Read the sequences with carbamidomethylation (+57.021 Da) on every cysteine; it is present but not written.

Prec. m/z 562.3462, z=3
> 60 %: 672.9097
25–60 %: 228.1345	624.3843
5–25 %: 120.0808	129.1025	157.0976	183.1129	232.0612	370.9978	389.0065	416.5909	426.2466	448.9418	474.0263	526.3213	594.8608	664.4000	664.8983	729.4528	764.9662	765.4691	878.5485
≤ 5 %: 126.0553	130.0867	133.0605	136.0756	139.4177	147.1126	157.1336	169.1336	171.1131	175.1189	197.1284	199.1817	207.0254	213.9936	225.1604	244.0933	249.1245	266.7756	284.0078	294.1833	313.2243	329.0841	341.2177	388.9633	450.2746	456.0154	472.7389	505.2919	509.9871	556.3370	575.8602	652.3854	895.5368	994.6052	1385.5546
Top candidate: GVALPPVGVLSLRPPGR, 99%
Modified residues: none; Precursor error: +1.2 ppm; Share of listed intensity explained: 65%; Backbone bonds with an ion: 10 of 16; Taxon: Homo sapiens; Residues the ladder does not order: G1-V2, L10-R13, P14-G16
Peak assignments: 129.1025 is a_2, 157.0976 is b_2, 169.1336 is internal PV-CO, 171.1131 is internal VA, 175.1189 is y_1, 197.1284 is internal PV, 228.1345 is b_3, 294.1833 is internal PPV, 313.2243 is a_4, 341.2177 is b_4, 426.2466 is y_4, 450.2746 is internal PPVGV, 526.3213 is y_10 2+, 556.3370 is prec-H2O 3+, 575.8602 is y_11 2+, 624.3843 is y_12 2+, 664.4000 is y_13-NH3 2+, 664.8983 is y_13-NH3 2+ isotope, 672.9097 is y_13 2+, 729.4528 is y_14 2+, 764.9662 is y_15 2+, 765.4691 is y_15 2+ isotope, 895.5368 is y_8, 994.6052 is y_9

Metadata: The analysed material came from Homo sapiens. Fragmentation: HCD.